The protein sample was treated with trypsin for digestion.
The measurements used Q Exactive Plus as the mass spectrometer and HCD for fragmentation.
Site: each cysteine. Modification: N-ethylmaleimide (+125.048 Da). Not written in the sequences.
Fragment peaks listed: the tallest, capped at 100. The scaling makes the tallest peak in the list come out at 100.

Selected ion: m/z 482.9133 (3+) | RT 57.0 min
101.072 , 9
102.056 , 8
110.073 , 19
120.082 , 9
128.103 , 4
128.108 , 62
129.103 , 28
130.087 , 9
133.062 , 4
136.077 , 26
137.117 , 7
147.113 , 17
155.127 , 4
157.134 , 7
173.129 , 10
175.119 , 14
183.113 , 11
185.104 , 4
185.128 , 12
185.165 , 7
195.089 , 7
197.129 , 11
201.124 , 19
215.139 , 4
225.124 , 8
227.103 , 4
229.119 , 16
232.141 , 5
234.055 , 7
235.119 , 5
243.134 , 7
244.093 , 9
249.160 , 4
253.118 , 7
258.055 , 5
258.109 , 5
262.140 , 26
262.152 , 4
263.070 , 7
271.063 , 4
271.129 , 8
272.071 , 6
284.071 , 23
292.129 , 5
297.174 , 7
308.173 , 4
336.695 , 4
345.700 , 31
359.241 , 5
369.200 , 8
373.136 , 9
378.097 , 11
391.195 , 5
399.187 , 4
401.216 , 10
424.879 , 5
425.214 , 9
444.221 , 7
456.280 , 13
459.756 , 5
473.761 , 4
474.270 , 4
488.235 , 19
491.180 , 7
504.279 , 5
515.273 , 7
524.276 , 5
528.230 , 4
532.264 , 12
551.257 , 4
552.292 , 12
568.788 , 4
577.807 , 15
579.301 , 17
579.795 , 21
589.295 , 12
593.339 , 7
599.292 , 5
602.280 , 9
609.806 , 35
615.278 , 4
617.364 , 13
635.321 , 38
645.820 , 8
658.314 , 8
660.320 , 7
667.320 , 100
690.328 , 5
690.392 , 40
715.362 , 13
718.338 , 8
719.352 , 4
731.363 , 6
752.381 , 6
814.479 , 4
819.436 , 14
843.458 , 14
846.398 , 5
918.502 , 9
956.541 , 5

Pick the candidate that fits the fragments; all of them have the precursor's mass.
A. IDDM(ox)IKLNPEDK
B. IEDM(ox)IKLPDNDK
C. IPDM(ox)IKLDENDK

A
In terms of matched b and y ions, the counts are 12 for A, 4 for B and 4 for C.

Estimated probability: 99%
Fragment ions: 667.320 (y11^2); 635.321 (y11-64^2); 609.806 (y10^2); 129.103 (y1-18); 262.140 (y2); 201.124 (a2); 488.235 (y4); 147.113 (y1); 229.119 (b2); 577.807 (y10-64^2); 843.458 (y7); 715.362 (y6); 552.292 (y9^2); 378.097 (int DDM(ox)); 130.087 (y1-17); 602.280 (y5); 658.314 (y11-18^2); 102.056 (immonium E); 491.180 (b4); 956.541 (y8)